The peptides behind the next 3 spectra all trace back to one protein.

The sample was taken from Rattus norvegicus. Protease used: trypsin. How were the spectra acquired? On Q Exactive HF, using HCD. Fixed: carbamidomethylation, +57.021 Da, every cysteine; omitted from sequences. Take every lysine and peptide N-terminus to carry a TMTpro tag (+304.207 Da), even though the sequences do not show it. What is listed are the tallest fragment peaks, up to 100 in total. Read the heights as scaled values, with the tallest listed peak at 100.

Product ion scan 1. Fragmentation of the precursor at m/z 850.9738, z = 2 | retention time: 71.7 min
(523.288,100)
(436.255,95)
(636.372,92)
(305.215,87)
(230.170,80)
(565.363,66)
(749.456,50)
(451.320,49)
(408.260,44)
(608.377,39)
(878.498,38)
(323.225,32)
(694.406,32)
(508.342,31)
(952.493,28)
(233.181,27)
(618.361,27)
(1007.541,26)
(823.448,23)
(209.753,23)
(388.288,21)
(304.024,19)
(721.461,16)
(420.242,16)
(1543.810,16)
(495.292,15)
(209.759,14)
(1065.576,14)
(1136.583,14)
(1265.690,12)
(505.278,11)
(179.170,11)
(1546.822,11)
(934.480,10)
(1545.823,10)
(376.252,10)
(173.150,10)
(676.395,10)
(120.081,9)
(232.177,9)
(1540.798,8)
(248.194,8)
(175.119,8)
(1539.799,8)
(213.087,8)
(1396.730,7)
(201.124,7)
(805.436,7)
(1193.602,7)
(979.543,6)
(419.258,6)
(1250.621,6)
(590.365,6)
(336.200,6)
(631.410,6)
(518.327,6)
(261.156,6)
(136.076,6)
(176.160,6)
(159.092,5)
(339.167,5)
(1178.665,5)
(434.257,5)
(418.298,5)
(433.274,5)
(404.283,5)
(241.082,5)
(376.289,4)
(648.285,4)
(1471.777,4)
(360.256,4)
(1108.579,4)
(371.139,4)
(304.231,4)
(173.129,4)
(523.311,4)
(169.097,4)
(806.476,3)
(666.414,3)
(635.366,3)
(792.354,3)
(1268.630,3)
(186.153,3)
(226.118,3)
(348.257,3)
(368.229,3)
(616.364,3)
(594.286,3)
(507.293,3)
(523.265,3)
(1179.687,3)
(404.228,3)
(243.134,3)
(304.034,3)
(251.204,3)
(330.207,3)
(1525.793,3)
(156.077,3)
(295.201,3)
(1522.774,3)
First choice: MSLIEEEGGK
Probability correct: 0.99
Peak labels:
* 173.129 = int. SL-CO
* 201.124 = int. SL
* 243.134 = int. IE
* 305.215 = cleaved tag
* 408.260 = a1
* 436.255 = b1
* 451.320 = y1
* 495.292 = a2
* 505.278 = b2-H2O
* 508.342 = y2
* 523.288 = b2
* 565.363 = y3
* 608.377 = a3
* 618.361 = b3-H2O
* 636.372 = b3
* 676.395 = y4-H2O
* 694.406 = y4
* 721.461 = a4
* 749.456 = b4
* 805.436 = y5-H2O
* 823.448 = y5
* 878.498 = b5
* 934.480 = y6-H2O
* 952.493 = y6
* 979.543 = a6
* 1007.541 = b6
* 1065.576 = y7
* 1136.583 = b7
* 1178.665 = y8
* 1193.602 = b8
* 1250.621 = b9
* 1265.690 = y9

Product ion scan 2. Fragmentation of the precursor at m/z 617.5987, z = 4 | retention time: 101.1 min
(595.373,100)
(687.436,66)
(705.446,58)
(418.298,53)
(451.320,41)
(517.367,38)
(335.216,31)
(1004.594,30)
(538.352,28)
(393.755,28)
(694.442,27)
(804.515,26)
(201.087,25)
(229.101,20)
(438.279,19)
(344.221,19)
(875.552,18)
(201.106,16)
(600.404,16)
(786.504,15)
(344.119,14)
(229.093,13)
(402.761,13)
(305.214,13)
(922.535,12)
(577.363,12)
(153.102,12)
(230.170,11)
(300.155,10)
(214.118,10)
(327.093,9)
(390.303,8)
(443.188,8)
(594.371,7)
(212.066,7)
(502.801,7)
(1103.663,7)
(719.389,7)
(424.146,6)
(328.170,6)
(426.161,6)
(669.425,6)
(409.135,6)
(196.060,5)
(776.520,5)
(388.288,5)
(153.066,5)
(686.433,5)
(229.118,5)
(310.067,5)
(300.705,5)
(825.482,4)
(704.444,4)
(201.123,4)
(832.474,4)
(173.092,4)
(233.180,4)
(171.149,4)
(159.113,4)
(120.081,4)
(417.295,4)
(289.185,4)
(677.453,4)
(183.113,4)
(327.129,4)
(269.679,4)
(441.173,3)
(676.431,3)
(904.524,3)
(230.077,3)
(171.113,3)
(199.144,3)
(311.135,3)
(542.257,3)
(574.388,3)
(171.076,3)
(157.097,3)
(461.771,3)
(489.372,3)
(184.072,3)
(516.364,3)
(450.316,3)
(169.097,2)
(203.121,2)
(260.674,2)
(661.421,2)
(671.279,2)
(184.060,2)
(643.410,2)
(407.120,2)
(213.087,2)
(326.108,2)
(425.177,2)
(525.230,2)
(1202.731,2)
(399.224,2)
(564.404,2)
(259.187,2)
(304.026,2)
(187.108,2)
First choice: LVTSVAEVVNNDPMVGSK
Probability correct: 0.99
Peak labels:
* 157.097 = int. VG
* 159.113 = int. SV-CO
* 169.097 = int. SV-H2O
* 171.113 = int. VA
* 171.149 = int. VV-CO
* 173.092 = int. AE-CO
* 183.113 = int. VT-H2O
* 187.108 = int. SV
* 199.144 = int. VV
* 201.087 = int. AE
* 201.106 = int. PM-CO
* 201.123 = int. VT
* 213.087 = int. DP
* 214.118 = int. VN
* 229.093 = int. NN
* 229.101 = int. PM
* 229.118 = int. EV
* 230.077 = int. ND
* 260.674 = y2-H2O 2+
* 269.679 = y2 2+
* 289.185 = y3-H2O 2+
* 300.155 = int. VAE
* 305.214 = cleaved tag
* 327.129 = int. NDP
* 328.170 = int. PMV
* 344.119 = int. NND
* 390.303 = a1
* 399.224 = int. VAEV
* 418.298 = b1
* 441.173 = int. NNDP
* 443.188 = int. VNND
* 451.320 = y1
* 461.771 = y6 2+
* 489.372 = a2
* 517.367 = b2
* 538.352 = y2
* 577.363 = y3-H2O
* 595.373 = y3
* 600.404 = b3-H2O
* 676.431 = y4-H2O
* 677.453 = a4
* 687.436 = b4-H2O
* 694.442 = y4
* 705.446 = b4
* 776.520 = a5
* 786.504 = b5-H2O
* 804.515 = b5
* 825.482 = y5
* 875.552 = b6
* 904.524 = y6-H2O
* 922.535 = y6
* 1004.594 = b7
* 1103.663 = b8
* 1202.731 = b9

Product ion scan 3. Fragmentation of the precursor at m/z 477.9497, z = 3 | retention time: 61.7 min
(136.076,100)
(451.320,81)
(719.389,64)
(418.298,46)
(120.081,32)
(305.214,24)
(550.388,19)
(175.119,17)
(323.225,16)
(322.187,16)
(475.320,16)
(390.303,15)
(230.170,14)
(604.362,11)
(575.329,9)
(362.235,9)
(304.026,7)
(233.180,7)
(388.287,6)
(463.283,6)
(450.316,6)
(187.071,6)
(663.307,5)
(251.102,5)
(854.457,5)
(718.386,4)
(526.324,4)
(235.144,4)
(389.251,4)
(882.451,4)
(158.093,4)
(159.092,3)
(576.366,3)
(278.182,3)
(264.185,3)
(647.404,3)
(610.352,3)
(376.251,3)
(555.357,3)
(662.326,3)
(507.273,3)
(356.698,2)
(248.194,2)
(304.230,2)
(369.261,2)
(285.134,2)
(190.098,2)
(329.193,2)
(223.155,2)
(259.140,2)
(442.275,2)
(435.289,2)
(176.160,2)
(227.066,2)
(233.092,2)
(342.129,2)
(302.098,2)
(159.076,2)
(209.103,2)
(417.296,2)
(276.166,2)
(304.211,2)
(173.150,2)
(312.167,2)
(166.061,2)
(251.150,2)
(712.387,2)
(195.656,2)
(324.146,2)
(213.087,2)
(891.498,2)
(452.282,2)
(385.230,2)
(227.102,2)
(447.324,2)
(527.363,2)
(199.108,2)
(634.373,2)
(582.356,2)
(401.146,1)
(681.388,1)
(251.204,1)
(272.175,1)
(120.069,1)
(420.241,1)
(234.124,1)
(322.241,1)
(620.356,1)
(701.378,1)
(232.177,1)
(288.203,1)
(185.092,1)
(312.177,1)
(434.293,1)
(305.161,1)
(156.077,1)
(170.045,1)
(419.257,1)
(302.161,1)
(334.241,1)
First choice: IGEDYVK
Probability correct: 0.95
Peak labels:
* 136.076 = immonium Y
* 159.076 = int. GE-CO
* 187.071 = int. GE
* 302.098 = int. GED
* 305.214 = cleaved tag
* 390.303 = a1
* 418.298 = b1
* 434.293 = y1-NH3
* 447.324 = a2
* 451.320 = y1
* 475.320 = b2
* 550.388 = y2
* 576.366 = a3
* 604.362 = b3
* 701.378 = b4-H2O
* 719.389 = b4
* 854.457 = a5
* 882.451 = b5

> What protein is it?
Glycogen phosphorylase, liver form (Pygl, P09811).

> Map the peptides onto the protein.
MSLIEEEGGK (429-438), IGEDYVK (508-514), LVTSVAEVVNNDPMVGSK (623-640).

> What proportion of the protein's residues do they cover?
covered=35; length=850 residues; coverage=4%